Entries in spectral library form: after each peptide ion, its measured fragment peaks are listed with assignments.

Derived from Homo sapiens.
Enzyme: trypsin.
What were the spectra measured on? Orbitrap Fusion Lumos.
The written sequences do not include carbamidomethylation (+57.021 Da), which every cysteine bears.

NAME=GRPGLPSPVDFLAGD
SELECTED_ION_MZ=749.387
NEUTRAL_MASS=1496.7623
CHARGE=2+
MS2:
(129.102 16), (136.075 21), (143.118 13), (155.081 16), (169.097 11),
(175.119 20), (178.189 13), (185.091 14), (185.164 9), (187.107 16),
(191.066 16) [y2], (214.130 10) [b2], (215.102 51), (217.135 9), (226.118 33),
(227.102 11), (239.112 11), (258.142 10), (262.104 15) [y3], (268.166 12),
(277.118 58), (286.140 57), (312.155 16), (330.145 27), (339.202 20),
(341.145 19), (423.267 10), (435.264 26), (481.286 21) [b5], (488.766 14) [b10^2],
(496.236 12), (539.323 15), (562.293 13) [b11^2], (562.804 11), (602.360 12),
(626.870 21), (654.859 10), (665.369 36) [b7], (691.852 26), (692.356 29),
(717.366 9), (772.466 25), (776.398 9), (791.409 9), (860.415 12),
(861.491 16) [b9], (869.519 100), (874.454 14), (890.469 39), (891.473 69),
(895.498 29), (976.519 73) [b10], (1038.551 16), (1044.543 10), (1069.639 11),
(1095.595 12) [a11], (1123.591 54) [b11], (1157.642 15), (1208.679 19) [a12], (1209.678 22) [a12 M+1],
(1236.670 18) [b12], (1237.651 12), (1409.774 57), (1411.762 12)
$$$$
How sure: 99%

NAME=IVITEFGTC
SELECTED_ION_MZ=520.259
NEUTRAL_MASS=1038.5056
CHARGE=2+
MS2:
(110.070 7), (114.048 6), (115.661 6), (120.080 13) [F immonium], (129.302 7),
(133.043 24) [C(cam) immonium], (136.075 14), (137.954 7), (143.657 7), (156.880 8),
(159.112 11), (162.021 11), (167.055 15), (178.220 12), (179.048 100) [y1],
(185.164 56) [a2], (197.129 11), (213.160 37) [b2], (215.137 12), (249.160 11),
(257.683 9), (262.088 10) [y2-H2O], (280.097 21) [y2], (299.061 26), (300.062 34),
(306.643 9), (319.106 19) [y3-H2O], (328.823 10), (337.117 12) [y3], (421.207 24),
(466.171 13) [y4-H2O], (563.320 12), (696.268 13) [y6-H2O], (753.442 14), (763.441 11),
(809.347 17) [y7-H2O], (933.072 13)
$$$$
How sure: 98%